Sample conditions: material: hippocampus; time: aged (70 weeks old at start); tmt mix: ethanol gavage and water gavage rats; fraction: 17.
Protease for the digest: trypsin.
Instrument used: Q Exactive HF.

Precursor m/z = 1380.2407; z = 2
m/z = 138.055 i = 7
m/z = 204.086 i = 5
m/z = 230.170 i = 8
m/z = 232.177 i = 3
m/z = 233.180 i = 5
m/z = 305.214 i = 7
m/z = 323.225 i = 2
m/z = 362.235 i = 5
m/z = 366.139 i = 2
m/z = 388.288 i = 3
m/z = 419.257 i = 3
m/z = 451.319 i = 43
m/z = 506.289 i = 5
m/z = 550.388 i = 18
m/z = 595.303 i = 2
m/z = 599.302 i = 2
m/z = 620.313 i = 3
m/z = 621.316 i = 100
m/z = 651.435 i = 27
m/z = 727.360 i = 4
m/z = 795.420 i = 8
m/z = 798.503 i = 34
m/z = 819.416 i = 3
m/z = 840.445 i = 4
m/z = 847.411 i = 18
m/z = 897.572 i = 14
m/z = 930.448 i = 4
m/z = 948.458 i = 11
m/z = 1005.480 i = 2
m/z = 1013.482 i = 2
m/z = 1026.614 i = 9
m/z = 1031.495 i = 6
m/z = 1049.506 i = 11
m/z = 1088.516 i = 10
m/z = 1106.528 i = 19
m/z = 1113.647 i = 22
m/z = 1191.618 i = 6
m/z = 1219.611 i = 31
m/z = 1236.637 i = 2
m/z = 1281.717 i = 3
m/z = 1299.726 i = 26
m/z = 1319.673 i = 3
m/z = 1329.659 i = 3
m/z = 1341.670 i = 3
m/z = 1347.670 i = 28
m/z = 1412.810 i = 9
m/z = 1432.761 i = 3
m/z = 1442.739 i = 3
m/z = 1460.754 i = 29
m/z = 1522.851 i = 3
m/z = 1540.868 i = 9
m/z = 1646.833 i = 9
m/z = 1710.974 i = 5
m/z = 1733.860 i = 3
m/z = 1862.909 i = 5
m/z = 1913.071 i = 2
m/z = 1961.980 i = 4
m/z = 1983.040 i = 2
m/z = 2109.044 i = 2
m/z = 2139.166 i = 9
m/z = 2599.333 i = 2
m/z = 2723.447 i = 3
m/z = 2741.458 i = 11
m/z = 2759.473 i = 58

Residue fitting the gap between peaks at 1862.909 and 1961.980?
With a residue mass of 99.068, valine (V) matches the gap of 99.071.

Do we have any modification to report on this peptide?
Yes, this peptide carries a TMTpro tag on the N-terminus and a TMTpro tag on K20.

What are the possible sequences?
[+304.2071]-GGSDPETTGIQIWSEVFTVK[+304.2071]
Match probability: 99%
Runners-up: nothing close

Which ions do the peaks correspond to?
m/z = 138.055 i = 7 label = ?
m/z = 204.086 i = 5 label = ?
m/z = 230.170 i = 8 label = ?
m/z = 232.177 i = 3 label = ?
m/z = 233.180 i = 5 label = ?
m/z = 305.214 i = 7 label = whole tag
m/z = 323.225 i = 2 label = ?
m/z = 362.235 i = 5 label = b1+
m/z = 366.139 i = 2 label = ?
m/z = 388.288 i = 3 label = ?
m/z = 419.257 i = 3 label = b2+
m/z = 451.319 i = 43 label = y1+
m/z = 506.289 i = 5 label = b3+
m/z = 550.388 i = 18 label = y2+
m/z = 595.303 i = 2 label = ?
m/z = 599.302 i = 2 label = internal PETTGI
m/z = 620.313 i = 3 label = ?
m/z = 621.316 i = 100 label = b4+
m/z = 651.435 i = 27 label = y3+
m/z = 727.360 i = 4 label = ?
m/z = 795.420 i = 8 label = ?
m/z = 798.503 i = 34 label = y4+
m/z = 819.416 i = 3 label = a6+
m/z = 840.445 i = 4 label = ?
m/z = 847.411 i = 18 label = b6+
m/z = 897.572 i = 14 label = y5+
m/z = 930.448 i = 4 label = b7-H2O+
m/z = 948.458 i = 11 label = b7+
m/z = 1005.480 i = 2 label = ?
m/z = 1013.482 i = 2 label = ?
m/z = 1026.614 i = 9 label = y6+
m/z = 1031.495 i = 6 label = b8-H2O+
m/z = 1049.506 i = 11 label = b8+
m/z = 1088.516 i = 10 label = b9-H2O+
m/z = 1106.528 i = 19 label = b9+
m/z = 1113.647 i = 22 label = y7+
m/z = 1191.618 i = 6 label = a10+
m/z = 1219.611 i = 31 label = b10+
m/z = 1236.637 i = 2 label = ?
m/z = 1281.717 i = 3 label = y8-H2O+
m/z = 1299.726 i = 26 label = y8+
m/z = 1319.673 i = 3 label = a11+
m/z = 1329.659 i = 3 label = b11-H2O+
m/z = 1341.670 i = 3 label = ?
m/z = 1347.670 i = 28 label = b11+
m/z = 1412.810 i = 9 label = y9+
m/z = 1432.761 i = 3 label = a12+
m/z = 1442.739 i = 3 label = b12-H2O+
m/z = 1460.754 i = 29 label = b12+
m/z = 1522.851 i = 3 label = y10-H2O+
m/z = 1540.868 i = 9 label = y10+
m/z = 1646.833 i = 9 label = b13+
m/z = 1710.974 i = 5 label = y12+
m/z = 1733.860 i = 3 label = b14+
m/z = 1862.909 i = 5 label = b15+
m/z = 1913.071 i = 2 label = y14+
m/z = 1961.980 i = 4 label = b16+
m/z = 1983.040 i = 2 label = ?
m/z = 2109.044 i = 2 label = b17+
m/z = 2139.166 i = 9 label = y16+
m/z = 2599.333 i = 2 label = ?
m/z = 2723.447 i = 3 label = ?
m/z = 2741.458 i = 11 label = ?
m/z = 2759.473 i = 58 label = parent+

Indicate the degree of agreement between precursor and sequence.
Calculated m/z 1380.2410 implies an error of -0.2 ppm.

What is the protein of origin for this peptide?
Atlastin-3 (Atl3, Q0ZHH6), residues 110 to 129; the same sequence is also encoded elsewhere (other genes: 1).